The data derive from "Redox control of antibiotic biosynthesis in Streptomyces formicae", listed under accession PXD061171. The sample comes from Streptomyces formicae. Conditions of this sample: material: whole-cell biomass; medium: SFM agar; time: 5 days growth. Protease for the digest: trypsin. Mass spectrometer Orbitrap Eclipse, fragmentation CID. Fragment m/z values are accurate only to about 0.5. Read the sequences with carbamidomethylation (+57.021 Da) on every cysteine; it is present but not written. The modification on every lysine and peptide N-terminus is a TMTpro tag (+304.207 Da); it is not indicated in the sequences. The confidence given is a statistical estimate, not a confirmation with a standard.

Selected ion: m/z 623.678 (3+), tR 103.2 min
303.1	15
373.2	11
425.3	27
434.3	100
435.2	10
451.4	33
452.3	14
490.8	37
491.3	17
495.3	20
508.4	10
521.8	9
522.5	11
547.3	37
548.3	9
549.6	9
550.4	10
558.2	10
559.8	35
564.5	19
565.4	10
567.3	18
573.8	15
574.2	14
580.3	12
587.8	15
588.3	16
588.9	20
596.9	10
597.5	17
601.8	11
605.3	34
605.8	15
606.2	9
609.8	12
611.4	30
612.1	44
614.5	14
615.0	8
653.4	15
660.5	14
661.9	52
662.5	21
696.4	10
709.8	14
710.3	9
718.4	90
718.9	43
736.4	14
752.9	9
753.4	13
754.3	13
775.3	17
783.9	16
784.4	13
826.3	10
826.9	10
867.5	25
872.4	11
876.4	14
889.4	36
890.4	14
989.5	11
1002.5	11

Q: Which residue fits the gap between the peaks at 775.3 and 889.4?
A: They sit 114.1 apart, and that matches asparagine (N) (residue mass 114.0).

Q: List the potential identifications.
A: FGASSLLNDLLMQR
Posterior probability: 99%
Other candidates: none close

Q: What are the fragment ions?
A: 303.1 (y2); 434.3 (y3); 435.2 (y3 13C); 490.8 (b7++); 547.3 (y4); 548.3 (y4 13C); 580.3 (b3); 601.8 (y10++); 605.3 (b9++); 660.5 (y5); 661.9 (b10++); 718.4 (b11++); 736.4 (b5-H2O); 775.3 (y6); 783.9 (b12++); 867.5 (b6); 889.4 (y7); 890.4 (y7 13C); 1002.5 (y8)

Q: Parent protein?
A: Deoxyribose-phosphate aldolase (deoC, A0ABY3WED6), residues 285 to 298 (not unique: other genes encoding it, 1).

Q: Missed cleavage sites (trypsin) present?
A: Zero.

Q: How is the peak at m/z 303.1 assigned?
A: What appears at m/z 303.1 is y2, namely the last 2 residues (QR), charge 1+.

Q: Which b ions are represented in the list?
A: b3, b6, b7, b9, b10, b11 and b12.